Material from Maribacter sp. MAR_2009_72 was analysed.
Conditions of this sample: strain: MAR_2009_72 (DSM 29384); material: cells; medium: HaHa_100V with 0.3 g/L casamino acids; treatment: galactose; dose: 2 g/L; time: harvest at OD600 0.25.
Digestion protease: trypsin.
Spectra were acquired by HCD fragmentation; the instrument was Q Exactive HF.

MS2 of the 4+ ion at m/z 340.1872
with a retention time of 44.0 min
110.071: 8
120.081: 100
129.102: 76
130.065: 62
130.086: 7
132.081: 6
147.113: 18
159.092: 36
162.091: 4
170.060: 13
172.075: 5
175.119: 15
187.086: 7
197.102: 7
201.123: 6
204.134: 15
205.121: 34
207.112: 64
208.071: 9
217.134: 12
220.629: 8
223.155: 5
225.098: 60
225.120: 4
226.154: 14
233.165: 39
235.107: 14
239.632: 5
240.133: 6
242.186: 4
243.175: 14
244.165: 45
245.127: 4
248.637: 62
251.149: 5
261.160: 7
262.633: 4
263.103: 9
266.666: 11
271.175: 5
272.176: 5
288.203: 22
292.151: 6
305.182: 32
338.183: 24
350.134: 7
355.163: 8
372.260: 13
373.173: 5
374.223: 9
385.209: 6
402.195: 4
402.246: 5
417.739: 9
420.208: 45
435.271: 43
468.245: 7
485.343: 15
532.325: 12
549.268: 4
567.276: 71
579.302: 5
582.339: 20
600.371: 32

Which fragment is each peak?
[(110.071, "imm. H"), (120.081, "imm. F"), (129.102, "y(1)-H2O"), (130.086, "y(1)-NH3"), (147.113, "y(1)"), (159.092, "imm. W"), (197.102, "a(2)"), (225.098, "b(2)"), (226.154, "y(2)-H2O"), (243.175, "y(4)++"), (244.165, "y(2)"), (262.633, "b(4)++"), (338.183, "b(3)"), (350.134, "int(SFD)"), (372.260, "y(3)"), (374.223, "y(6)++"), (417.739, "y(7)++"), (485.343, "y(4)"), (549.268, "b(9)-NH3++"), (600.371, "y(5)")]

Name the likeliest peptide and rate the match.
SHIWSFDLKPK [confident]

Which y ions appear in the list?
y1, y2, y3, y4, y5, y6 and y7.

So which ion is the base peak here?
mz=120.081; ion=imm. F; description=the immonium ion of phenylalanine

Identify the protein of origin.
Membrane-bound dehydrogenase domain-containing protein (SAMN05192545_0589, A0ABY0U3F3, Maribacter dokdonensis), residues 414 to 424 (shared; other genes: 2).

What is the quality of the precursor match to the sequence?
Calculated m/z: 340.1870; error: +0.5 ppm.